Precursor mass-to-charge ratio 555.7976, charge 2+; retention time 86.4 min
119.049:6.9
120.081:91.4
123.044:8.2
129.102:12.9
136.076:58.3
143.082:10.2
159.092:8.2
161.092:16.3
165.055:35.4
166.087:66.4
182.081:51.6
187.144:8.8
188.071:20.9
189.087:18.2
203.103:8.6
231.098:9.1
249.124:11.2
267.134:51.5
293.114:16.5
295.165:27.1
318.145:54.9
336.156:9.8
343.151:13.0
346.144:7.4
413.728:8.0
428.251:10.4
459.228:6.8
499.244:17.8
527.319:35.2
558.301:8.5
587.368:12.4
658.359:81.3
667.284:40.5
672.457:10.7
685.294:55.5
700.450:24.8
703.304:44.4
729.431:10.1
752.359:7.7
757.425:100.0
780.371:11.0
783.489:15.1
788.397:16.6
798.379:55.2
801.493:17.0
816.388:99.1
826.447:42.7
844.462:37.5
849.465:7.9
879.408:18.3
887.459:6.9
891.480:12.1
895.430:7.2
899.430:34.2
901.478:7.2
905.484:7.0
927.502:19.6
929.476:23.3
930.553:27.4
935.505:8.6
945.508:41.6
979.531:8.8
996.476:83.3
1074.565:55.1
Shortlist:
1. KALDVMVSTF (0.99)
Mods: none | Mass error: +1.4 ppm | Matched intensity: 36% | Cleavages seen: 6 of 9 | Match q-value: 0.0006 | From protein: Protein S100-A4 (S100A4, P26447) | Neutral mass: 1109.581 Da | Stretches of unproven order: K1-D4
Fragment annotation: y1 +F (166.087), y2 +T (267.134), b4 (428.251), b5 +V (527.319), b6 +M (658.359), b7 +V (757.425), b8 +S (844.462), b9 +T (945.508), y2-H2O (249.124), y3-H2O (336.156), b8-H2O (826.447), b8-H2O^2 (413.728), b9-H2O (927.502), a7 (729.431), int DVM (346.144), int LDVM (459.228), imm. F (120.081)

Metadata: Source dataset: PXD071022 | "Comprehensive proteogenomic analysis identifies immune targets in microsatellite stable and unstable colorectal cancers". The biological source of the sample is Homo sapiens. Sample conditions: material: primary tumor tissue (colon); clinical group: colorectal adenocarcinoma; extract: HLA class I peptides (W6/32 immunoprecipitation). The peptides went into the measurement without being digested by a protease. Data were collected on Orbitrap Ascend.